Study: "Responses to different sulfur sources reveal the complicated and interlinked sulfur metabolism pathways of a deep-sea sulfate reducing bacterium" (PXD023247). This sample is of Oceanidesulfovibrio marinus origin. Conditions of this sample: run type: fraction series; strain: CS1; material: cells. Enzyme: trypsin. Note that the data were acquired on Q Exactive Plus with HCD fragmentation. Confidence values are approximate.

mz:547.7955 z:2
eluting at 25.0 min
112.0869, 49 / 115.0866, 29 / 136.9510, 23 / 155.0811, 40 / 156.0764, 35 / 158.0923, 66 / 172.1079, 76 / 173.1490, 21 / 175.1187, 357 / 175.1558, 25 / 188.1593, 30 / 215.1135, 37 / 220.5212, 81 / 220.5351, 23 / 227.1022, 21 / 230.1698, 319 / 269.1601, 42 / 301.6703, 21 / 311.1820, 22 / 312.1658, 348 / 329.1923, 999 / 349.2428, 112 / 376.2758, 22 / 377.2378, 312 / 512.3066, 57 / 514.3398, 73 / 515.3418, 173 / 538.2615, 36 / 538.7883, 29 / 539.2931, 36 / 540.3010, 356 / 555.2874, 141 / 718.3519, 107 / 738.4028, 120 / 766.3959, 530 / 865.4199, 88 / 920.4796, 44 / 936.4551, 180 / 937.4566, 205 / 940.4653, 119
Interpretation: [TMT6plex]-FYPEPGR
Estimated probability: 95%
Precursor error: +0.5 ppm; Cleavages seen: 4 of 6; Protein: ATP-dependent helicase (DQK91_13335, A0A6P1ZEV6); Protein positions: 146-152; Neutral mass: 1093.576 Da; Residues the ladder does not order: P3-E4, P5-G6
Identified fragments:
112.0869, 49 "R-NH3 immonium" / 115.0866, 29 "none" / 136.9510, 23 "none" / 155.0811, 40 "internal PG" / 156.0764, 35 "none" / 158.0923, 66 "y1-NH3" / 172.1079, 76 "none" / 173.1490, 21 "none" / 175.1187, 357 "y1" / 175.1558, 25 "none" / 188.1593, 30 "none" / 215.1135, 37 "y2-NH3" / 220.5212, 81 "none" / 220.5351, 23 "none" / 227.1022, 21 "internal PE" / 230.1698, 319 "cleaved tag" / 269.1601, 42 "none" / 301.6703, 21 "none" / 311.1820, 22 "y3-H2O" / 312.1658, 348 "y3-NH3" / 329.1923, 999 "y3" / 349.2428, 112 "a1" / 376.2758, 22 "none" / 377.2378, 312 "b1" / 512.3066, 57 "a2" / 514.3398, 73 "none" / 515.3418, 173 "none" / 538.2615, 36 "y5-NH3" / 538.7883, 29 "precursor-H2O^2" / 539.2931, 36 "precursor-H2O^2 iso1" / 540.3010, 356 "b2" / 555.2874, 141 "y5" / 718.3519, 107 "y6" / 738.4028, 120 "a4" / 766.3959, 530 "b4" / 865.4199, 88 "none" / 920.4796, 44 "none" / 936.4551, 180 "none" / 937.4566, 205 "none" / 940.4653, 119 "none"